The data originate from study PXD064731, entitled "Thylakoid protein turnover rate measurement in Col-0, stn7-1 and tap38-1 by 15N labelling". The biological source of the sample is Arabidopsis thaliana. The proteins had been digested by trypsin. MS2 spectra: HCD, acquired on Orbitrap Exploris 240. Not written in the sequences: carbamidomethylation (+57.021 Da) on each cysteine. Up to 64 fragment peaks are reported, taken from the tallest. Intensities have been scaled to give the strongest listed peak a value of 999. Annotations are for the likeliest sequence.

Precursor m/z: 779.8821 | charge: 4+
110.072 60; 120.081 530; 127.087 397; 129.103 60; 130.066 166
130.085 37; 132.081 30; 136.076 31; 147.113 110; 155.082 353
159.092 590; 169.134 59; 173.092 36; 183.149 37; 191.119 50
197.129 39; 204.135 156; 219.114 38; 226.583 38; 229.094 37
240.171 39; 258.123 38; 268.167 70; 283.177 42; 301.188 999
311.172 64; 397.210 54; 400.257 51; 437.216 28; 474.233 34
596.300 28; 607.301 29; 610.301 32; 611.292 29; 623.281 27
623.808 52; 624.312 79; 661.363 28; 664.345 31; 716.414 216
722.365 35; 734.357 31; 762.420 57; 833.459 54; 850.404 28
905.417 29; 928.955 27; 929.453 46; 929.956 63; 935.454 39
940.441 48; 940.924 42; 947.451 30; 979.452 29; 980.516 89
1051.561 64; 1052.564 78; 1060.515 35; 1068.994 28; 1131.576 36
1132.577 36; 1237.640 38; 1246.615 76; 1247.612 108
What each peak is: nothing assigned
Peptide matches: unassigned
Measured neutral mass: 3115.499 Da